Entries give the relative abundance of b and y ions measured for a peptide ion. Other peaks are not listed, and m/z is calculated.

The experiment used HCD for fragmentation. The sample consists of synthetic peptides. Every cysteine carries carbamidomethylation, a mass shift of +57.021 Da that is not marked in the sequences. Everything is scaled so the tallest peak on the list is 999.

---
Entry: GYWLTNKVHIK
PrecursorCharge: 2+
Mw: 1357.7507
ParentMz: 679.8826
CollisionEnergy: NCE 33
peakList:
- {mz: 1138.673, intensity: 193, annotation: "y9"}
- {mz: 1099.568, intensity: 160, annotation: "b9"}
- {mz: 962.509, intensity: 241, annotation: "b8"}
- {mz: 952.594, intensity: 620, annotation: "y8"}
- {mz: 863.441, intensity: 47, annotation: "b7"}
- {mz: 839.510, intensity: 999, annotation: "y7"}
- {mz: 738.462, intensity: 300, annotation: "y6"}
- {mz: 735.346, intensity: 12, annotation: "b6"}
- {mz: 651.372, intensity: 114, annotation: "y10²⁺"}
- {mz: 624.419, intensity: 129, annotation: "y5"}
- {mz: 621.303, intensity: 66, annotation: "b5"}
- {mz: 606.830, intensity: 87, annotation: "b10²⁺"}
- {mz: 569.840, intensity: 599, annotation: "y9²⁺"}
- {mz: 550.288, intensity: 456, annotation: "b9²⁺"}
- {mz: 520.255, intensity: 91, annotation: "b4"}
- {mz: 496.324, intensity: 223, annotation: "y4"}
- {mz: 476.801, intensity: 203, annotation: "y8²⁺"}
- {mz: 432.224, intensity: 15, annotation: "b7²⁺"}
- {mz: 420.259, intensity: 71, annotation: "y7²⁺"}
- {mz: 407.171, intensity: 756, annotation: "b3"}
- {mz: 397.256, intensity: 571, annotation: "y3"}
- {mz: 369.735, intensity: 18, annotation: "y6²⁺"}
- {mz: 260.197, intensity: 392, annotation: "y2"}
- {mz: 221.092, intensity: 184, annotation: "b2"}
- {mz: 147.113, intensity: 443, annotation: "y1"}

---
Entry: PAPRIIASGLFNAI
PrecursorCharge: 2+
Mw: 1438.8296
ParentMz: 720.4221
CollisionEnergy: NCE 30
peakList:
- {mz: 1271.747, intensity: 110, annotation: "y12"}
- {mz: 1237.705, intensity: 151, annotation: "b12"}
- {mz: 1123.662, intensity: 464, annotation: "b11"}
- {mz: 976.594, intensity: 999, annotation: "b10"}
- {mz: 863.510, intensity: 428, annotation: "b9"}
- {mz: 806.488, intensity: 121, annotation: "b8"}
- {mz: 719.456, intensity: 243, annotation: "b7"}
- {mz: 654.875, intensity: 643, annotation: "b13²⁺"}
- {mz: 648.419, intensity: 269, annotation: "b6"}
- {mz: 619.356, intensity: 601, annotation: "b12²⁺"}
- {mz: 562.335, intensity: 228, annotation: "b11²⁺"}
- {mz: 488.801, intensity: 529, annotation: "b10²⁺"}
- {mz: 432.259, intensity: 238, annotation: "b9²⁺"}
- {mz: 317.182, intensity: 143, annotation: "y3"}
- {mz: 203.139, intensity: 155, annotation: "y2"}
- {mz: 169.097, intensity: 245, annotation: "b2"}
- {mz: 132.102, intensity: 189, annotation: "y1"}

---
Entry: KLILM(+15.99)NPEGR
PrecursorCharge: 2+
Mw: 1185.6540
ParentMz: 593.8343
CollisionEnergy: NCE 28
peakList:
- {mz: 1058.566, intensity: 495, annotation: "y9"}
- {mz: 1012.550, intensity: 24, annotation: "b9"}
- {mz: 955.528, intensity: 219, annotation: "b8"}
- {mz: 945.482, intensity: 999, annotation: "y8"}
- {mz: 832.398, intensity: 974, annotation: "y7"}
- {mz: 729.433, intensity: 95, annotation: "b6"}
- {mz: 719.314, intensity: 628, annotation: "y6"}
- {mz: 615.390, intensity: 107, annotation: "b5"}
- {mz: 572.279, intensity: 493, annotation: "y5"}
- {mz: 529.787, intensity: 118, annotation: "y9²⁺"}
- {mz: 473.245, intensity: 154, annotation: "y8²⁺"}
- {mz: 468.354, intensity: 267, annotation: "b4"}
- {mz: 458.236, intensity: 438, annotation: "y4"}
- {mz: 416.703, intensity: 117, annotation: "y7²⁺"}
- {mz: 361.183, intensity: 20, annotation: "y3"}
- {mz: 360.161, intensity: 21, annotation: "y6²⁺"}
- {mz: 355.270, intensity: 524, annotation: "b3"}
- {mz: 242.186, intensity: 389, annotation: "b2"}
- {mz: 232.140, intensity: 542, annotation: "y2"}
- {mz: 175.119, intensity: 150, annotation: "y1"}

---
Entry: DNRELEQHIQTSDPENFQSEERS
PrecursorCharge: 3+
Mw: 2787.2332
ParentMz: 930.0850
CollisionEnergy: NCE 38
peakList:
- {mz: 1222.533, intensity: 602, annotation: "y10"}
- {mz: 1125.481, intensity: 80, annotation: "y9"}
- {mz: 1022.465, intensity: 256, annotation: "b8"}
- {mz: 996.438, intensity: 155, annotation: "y8"}
- {mz: 885.406, intensity: 999, annotation: "b7"}
- {mz: 882.395, intensity: 85, annotation: "y7"}
- {mz: 783.861, intensity: 125, annotation: "b13²⁺"}
- {mz: 757.348, intensity: 497, annotation: "b6"}
- {mz: 735.327, intensity: 131, annotation: "y6"}
- {mz: 726.347, intensity: 40, annotation: "b12²⁺"}
- {mz: 632.307, intensity: 117, annotation: "b10²⁺"}
- {mz: 628.305, intensity: 150, annotation: "b5"}
- {mz: 607.268, intensity: 127, annotation: "y5"}
- {mz: 568.278, intensity: 51, annotation: "b9²⁺"}
- {mz: 520.236, intensity: 79, annotation: "y4"}
- {mz: 515.221, intensity: 64, annotation: "b4"}
- {mz: 511.736, intensity: 543, annotation: "b8²⁺"}
- {mz: 391.194, intensity: 179, annotation: "y3"}
- {mz: 262.151, intensity: 123, annotation: "y2"}

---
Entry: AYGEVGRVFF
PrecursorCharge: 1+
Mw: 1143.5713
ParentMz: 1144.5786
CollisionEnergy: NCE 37
peakList:
- {mz: 1073.542, intensity: 46, annotation: "y9"}
- {mz: 979.500, intensity: 97, annotation: "b9"}
- {mz: 910.478, intensity: 78, annotation: "y8"}
- {mz: 832.431, intensity: 73, annotation: "b8"}
- {mz: 733.363, intensity: 683, annotation: "b7"}
- {mz: 724.414, intensity: 446, annotation: "y6"}
- {mz: 625.346, intensity: 160, annotation: "y5"}
- {mz: 568.324, intensity: 98, annotation: "y4"}
- {mz: 520.240, intensity: 149, annotation: "b5"}
- {mz: 421.172, intensity: 802, annotation: "b4"}
- {mz: 313.155, intensity: 178, annotation: "y2"}
- {mz: 292.129, intensity: 999, annotation: "b3"}
- {mz: 235.108, intensity: 676, annotation: "b2"}
- {mz: 166.086, intensity: 37, annotation: "y1"}

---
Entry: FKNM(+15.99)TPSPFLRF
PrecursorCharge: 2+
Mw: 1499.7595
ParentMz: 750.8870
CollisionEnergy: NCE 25
peakList:
- {mz: 1225.603, intensity: 578, annotation: "y10"}
- {mz: 1179.587, intensity: 40, annotation: "b10"}
- {mz: 1111.560, intensity: 145, annotation: "y9"}
- {mz: 964.525, intensity: 287, annotation: "y8"}
- {mz: 863.477, intensity: 999, annotation: "y7"}
- {mz: 822.381, intensity: 54, annotation: "b7"}
- {mz: 766.425, intensity: 52, annotation: "y6"}
- {mz: 679.393, intensity: 133, annotation: "y5"}
- {mz: 677.353, intensity: 384, annotation: "y11²⁺"}
- {mz: 668.348, intensity: 249, annotation: "b11²⁺"}
- {mz: 638.297, intensity: 208, annotation: "b5"}
- {mz: 613.305, intensity: 68, annotation: "y10²⁺"}
- {mz: 556.284, intensity: 20, annotation: "y9²⁺"}
- {mz: 537.249, intensity: 63, annotation: "b4"}
- {mz: 435.271, intensity: 24, annotation: "y3"}
- {mz: 390.214, intensity: 102, annotation: "b3"}
- {mz: 322.187, intensity: 67, annotation: "y2"}
- {mz: 276.171, intensity: 346, annotation: "b2"}
- {mz: 166.086, intensity: 73, annotation: "y1"}

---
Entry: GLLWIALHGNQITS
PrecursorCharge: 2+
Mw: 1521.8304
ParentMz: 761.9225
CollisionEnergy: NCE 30
peakList:
- {mz: 1352.732, intensity: 24, annotation: "y12"}
- {mz: 1316.747, intensity: 281, annotation: "b12"}
- {mz: 1239.648, intensity: 180, annotation: "y11"}
- {mz: 1203.663, intensity: 771, annotation: "b11"}
- {mz: 1075.605, intensity: 225, annotation: "b10"}
- {mz: 1053.569, intensity: 290, annotation: "y10"}
- {mz: 961.562, intensity: 63, annotation: "b9"}
- {mz: 940.485, intensity: 319, annotation: "y9"}
- {mz: 904.540, intensity: 180, annotation: "b8"}
- {mz: 869.448, intensity: 111, annotation: "y8"}
- {mz: 767.481, intensity: 79, annotation: "b7"}
- {mz: 756.363, intensity: 181, annotation: "y7"}
- {mz: 709.401, intensity: 75, annotation: "b13²⁺"}
- {mz: 658.877, intensity: 49, annotation: "b12²⁺"}
- {mz: 654.397, intensity: 158, annotation: "b6"}
- {mz: 620.328, intensity: 8, annotation: "y11²⁺"}
- {mz: 602.335, intensity: 565, annotation: "b11²⁺"}
- {mz: 583.360, intensity: 197, annotation: "b5"}
- {mz: 562.283, intensity: 8, annotation: "y5"}
- {mz: 538.306, intensity: 170, annotation: "b10²⁺"}
- {mz: 470.276, intensity: 608, annotation: "b4"}
- {mz: 448.240, intensity: 26, annotation: "y4"}
- {mz: 320.182, intensity: 81, annotation: "y3"}
- {mz: 284.197, intensity: 862, annotation: "b3"}
- {mz: 207.098, intensity: 999, annotation: "y2"}
- {mz: 171.113, intensity: 346, annotation: "b2"}
- {mz: 106.050, intensity: 40, annotation: "y1"}

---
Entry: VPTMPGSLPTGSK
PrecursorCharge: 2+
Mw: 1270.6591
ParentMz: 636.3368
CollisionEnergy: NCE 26
peakList:
- {mz: 1172.598, intensity: 27, annotation: "y12"}
- {mz: 1125.561, intensity: 5, annotation: "b12"}
- {mz: 1075.545, intensity: 190, annotation: "y11"}
- {mz: 974.498, intensity: 113, annotation: "y10"}
- {mz: 843.457, intensity: 999, annotation: "y9"}
- {mz: 783.407, intensity: 12, annotation: "b8"}
- {mz: 746.404, intensity: 36, annotation: "y8"}
- {mz: 689.383, intensity: 13, annotation: "y7"}
- {mz: 602.351, intensity: 14, annotation: "y6"}
- {mz: 586.803, intensity: 615, annotation: "y12²⁺"}
- {mz: 526.269, intensity: 5, annotation: "b5"}
- {mz: 489.267, intensity: 104, annotation: "y5"}
- {mz: 487.752, intensity: 66, annotation: "y10²⁺"}
- {mz: 429.217, intensity: 192, annotation: "b4"}
- {mz: 422.232, intensity: 159, annotation: "y9²⁺"}
- {mz: 298.176, intensity: 147, annotation: "b3"}
- {mz: 291.166, intensity: 11, annotation: "y3"}
- {mz: 197.128, intensity: 84, annotation: "b2"}
- {mz: 147.113, intensity: 11, annotation: "y1"}

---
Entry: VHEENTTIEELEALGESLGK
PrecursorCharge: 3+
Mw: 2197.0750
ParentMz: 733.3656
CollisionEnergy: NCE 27
peakList:
- {mz: 1495.691, intensity: 23, annotation: "b13"}
- {mz: 1424.654, intensity: 10, annotation: "b12"}
- {mz: 1295.611, intensity: 33, annotation: "b11"}
- {mz: 1274.647, intensity: 42, annotation: "y12"}
- {mz: 1182.527, intensity: 242, annotation: "b10"}
- {mz: 1145.605, intensity: 70, annotation: "y11"}
- {mz: 1053.485, intensity: 128, annotation: "b9"}
- {mz: 1016.562, intensity: 91, annotation: "y10"}
- {mz: 924.442, intensity: 199, annotation: "b8"}
- {mz: 903.478, intensity: 384, annotation: "y9"}
- {mz: 811.358, intensity: 136, annotation: "b7"}
- {mz: 774.436, intensity: 395, annotation: "y8"}
- {mz: 748.349, intensity: 93, annotation: "b13²⁺"}
- {mz: 712.831, intensity: 153, annotation: "b12²⁺"}
- {mz: 710.310, intensity: 84, annotation: "b6"}
- {mz: 703.398, intensity: 380, annotation: "y7"}
- {mz: 648.309, intensity: 116, annotation: "b11²⁺"}
- {mz: 609.263, intensity: 32, annotation: "b5"}
- {mz: 591.767, intensity: 283, annotation: "b10²⁺"}
- {mz: 590.314, intensity: 999, annotation: "y6"}
- {mz: 573.306, intensity: 11, annotation: "y11²⁺"}
- {mz: 533.293, intensity: 138, annotation: "y5"}
- {mz: 527.246, intensity: 111, annotation: "b9²⁺"}
- {mz: 508.785, intensity: 18, annotation: "y10²⁺"}
- {mz: 495.220, intensity: 21, annotation: "b4"}
- {mz: 462.725, intensity: 37, annotation: "b8²⁺"}
- {mz: 406.183, intensity: 16, annotation: "b7²⁺"}
- {mz: 404.250, intensity: 170, annotation: "y4"}
- {mz: 366.177, intensity: 10, annotation: "b3"}
- {mz: 355.659, intensity: 13, annotation: "b6²⁺"}
- {mz: 317.218, intensity: 84, annotation: "y3"}
- {mz: 237.135, intensity: 29, annotation: "b2"}
- {mz: 204.134, intensity: 229, annotation: "y2"}
- {mz: 147.113, intensity: 52, annotation: "y1"}